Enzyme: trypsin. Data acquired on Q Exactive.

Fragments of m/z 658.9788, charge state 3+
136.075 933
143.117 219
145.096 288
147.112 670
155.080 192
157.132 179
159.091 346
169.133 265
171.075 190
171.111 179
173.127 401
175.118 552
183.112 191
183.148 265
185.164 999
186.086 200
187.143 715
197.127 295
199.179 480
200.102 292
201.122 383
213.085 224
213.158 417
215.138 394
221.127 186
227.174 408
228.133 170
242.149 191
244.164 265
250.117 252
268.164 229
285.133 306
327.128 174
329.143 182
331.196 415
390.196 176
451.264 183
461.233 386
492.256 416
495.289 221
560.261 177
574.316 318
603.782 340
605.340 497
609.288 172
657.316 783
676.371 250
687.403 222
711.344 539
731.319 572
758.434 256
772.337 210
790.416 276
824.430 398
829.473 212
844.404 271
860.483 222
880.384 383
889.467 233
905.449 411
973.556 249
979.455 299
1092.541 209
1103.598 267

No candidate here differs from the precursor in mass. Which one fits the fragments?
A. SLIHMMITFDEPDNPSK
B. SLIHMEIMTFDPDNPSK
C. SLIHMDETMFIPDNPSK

Option: B; peptide: SLIHMEIMTFDPDNPSK.

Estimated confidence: very strong, 99%
Annotation:
y1 147.112
y3 331.196
y5 560.261
y6 657.316
y7 772.337
b2 201.122
b4 451.264
b6 711.344
b7 824.430
b2-H2O 183.112
a2 173.127
int PDN 327.128
Likely also present: HFAGFGNISTNAAIIANEK, 3+, precursor 659.01. Ions: b2 285.133, y3 390.196, y4 461.233, y5 574.316, y6 687.403, b7 731.319, y7 758.434, y8 829.473, b8 844.404